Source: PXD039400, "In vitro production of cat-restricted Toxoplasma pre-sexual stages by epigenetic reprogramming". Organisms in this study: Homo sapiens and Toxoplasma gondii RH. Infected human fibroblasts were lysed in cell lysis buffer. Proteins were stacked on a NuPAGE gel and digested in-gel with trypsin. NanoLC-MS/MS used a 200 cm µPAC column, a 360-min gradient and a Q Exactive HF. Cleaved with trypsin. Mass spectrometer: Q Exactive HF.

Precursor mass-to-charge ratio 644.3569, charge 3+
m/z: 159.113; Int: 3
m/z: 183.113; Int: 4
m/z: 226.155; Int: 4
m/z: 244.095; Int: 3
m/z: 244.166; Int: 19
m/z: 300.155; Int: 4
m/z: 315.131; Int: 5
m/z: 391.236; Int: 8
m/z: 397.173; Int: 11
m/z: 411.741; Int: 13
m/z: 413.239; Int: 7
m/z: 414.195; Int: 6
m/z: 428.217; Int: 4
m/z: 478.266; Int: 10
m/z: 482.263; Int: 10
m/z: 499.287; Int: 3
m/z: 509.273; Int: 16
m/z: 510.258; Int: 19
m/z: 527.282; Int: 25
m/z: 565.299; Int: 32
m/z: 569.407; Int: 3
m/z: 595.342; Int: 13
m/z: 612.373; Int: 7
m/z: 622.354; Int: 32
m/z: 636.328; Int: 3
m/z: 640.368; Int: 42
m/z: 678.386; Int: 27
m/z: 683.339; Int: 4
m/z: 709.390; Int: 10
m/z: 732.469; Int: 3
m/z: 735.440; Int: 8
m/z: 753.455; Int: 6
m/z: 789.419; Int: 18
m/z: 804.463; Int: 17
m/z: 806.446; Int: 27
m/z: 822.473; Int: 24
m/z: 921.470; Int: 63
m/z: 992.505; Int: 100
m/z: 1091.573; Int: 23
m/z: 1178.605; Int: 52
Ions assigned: 244.166 [y2], 391.236 [y3], 478.266 [y4], 565.299 [y5], 678.386 [y6], 806.446 [y7], 921.470 [y8], 992.505 [y9], 1091.573 [y10], 1178.605 [y11], 414.195 [b4], 527.282 [b5], 640.368 [b6], 753.455 [b7], 226.155 [y2-H2O], 789.419 [y7-NH3], 397.173 [b4-NH3], 509.273 [b5-H2O], 510.258 [b5-NH3], 622.354 [b6-H2O], 735.440 [b7-H2O], 822.473 [b8-H2O], 499.287 [a5], 612.373 [a6], 244.095 [int. DQ], 300.155 [int. ADL], 315.131 [int. ADQ], 413.239 [int. ADLL], 428.217 [int. ADQL]
Shortlist:
1. QVADLLISVADQLSSFPK 99%
PTMs: none | Elemental formula: C87H143N21O28 | Precursor mass error: +4.0 ppm | Backbone bonds with an ion: 13 of 17 | Taxon: Toxoplasma gondii | Neutral mass: 1930.049 Da | Order not fixed by the main ion series: Q1-D4, P17-K18